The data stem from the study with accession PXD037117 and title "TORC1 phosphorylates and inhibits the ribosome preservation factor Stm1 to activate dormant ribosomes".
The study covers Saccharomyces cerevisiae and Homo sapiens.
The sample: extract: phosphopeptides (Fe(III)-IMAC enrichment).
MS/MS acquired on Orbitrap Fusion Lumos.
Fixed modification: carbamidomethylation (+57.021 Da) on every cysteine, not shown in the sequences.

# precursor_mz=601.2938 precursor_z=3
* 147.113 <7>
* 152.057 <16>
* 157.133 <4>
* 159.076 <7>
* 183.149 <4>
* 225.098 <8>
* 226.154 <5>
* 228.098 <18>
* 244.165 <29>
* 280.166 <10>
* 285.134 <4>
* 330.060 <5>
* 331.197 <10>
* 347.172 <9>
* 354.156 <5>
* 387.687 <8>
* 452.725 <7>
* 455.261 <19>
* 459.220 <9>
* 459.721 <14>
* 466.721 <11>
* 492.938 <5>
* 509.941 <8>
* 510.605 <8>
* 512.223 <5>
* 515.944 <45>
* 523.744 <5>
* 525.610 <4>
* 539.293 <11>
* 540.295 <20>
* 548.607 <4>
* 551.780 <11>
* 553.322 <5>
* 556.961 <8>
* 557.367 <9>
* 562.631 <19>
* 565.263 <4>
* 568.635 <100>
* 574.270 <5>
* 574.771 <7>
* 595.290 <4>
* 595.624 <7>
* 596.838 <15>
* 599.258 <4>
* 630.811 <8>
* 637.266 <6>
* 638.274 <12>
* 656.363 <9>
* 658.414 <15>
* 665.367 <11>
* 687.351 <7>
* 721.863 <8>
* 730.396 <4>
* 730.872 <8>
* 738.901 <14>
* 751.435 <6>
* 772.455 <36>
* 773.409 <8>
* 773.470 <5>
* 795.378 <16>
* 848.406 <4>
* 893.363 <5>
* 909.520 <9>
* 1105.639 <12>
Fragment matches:
- 568.635: p-H3PO4+++
- 772.455: y7
- 244.165: y2
- 455.261: y8++
- 228.098: b3-H3PO4
- 795.378: b8-H3PO4
- 596.838: y11++
- 658.414: y6
- 738.901: y13++
- 1105.639: y10
- 466.721: b9-H3PO4++
- 665.367: y12++
- 331.197: y3
- 656.363: y12-H2O++
- 909.520: y8
- 557.367: y5
- 225.098: internal HS
- 773.409: y14-H3PO4++
- 630.811: b12-H3PO4++
- 730.872: b14-H3PO4++
- 159.076: b2
- 595.624: p-H2O+++ M+1
- 687.351: b13-H3PO4++
- 147.113: y1
- 553.322: y10++
- 574.270: b11-H3PO4++
- 512.223: b5-H3PO4
- 893.363: b8
- 226.154: y2-H2O
- 773.470: y7 M+1
- 523.744: b10-H3PO4++
- 492.938: y13+++
- 595.290: p-H2O+++
- 285.134: internal FH
- 548.607: y14+++
- 599.258: b6-H3PO4
Candidate sequences:
* SAS(+79.97)FHSPVHNTLLSPK, fairly confident
* S(+79.97)ASFHSPVHNTLLSPK, doubtful
Same sequence; the site is what is uncertain.
Modifications: phosphorylation on S3 | Formula: C77H121N22O26P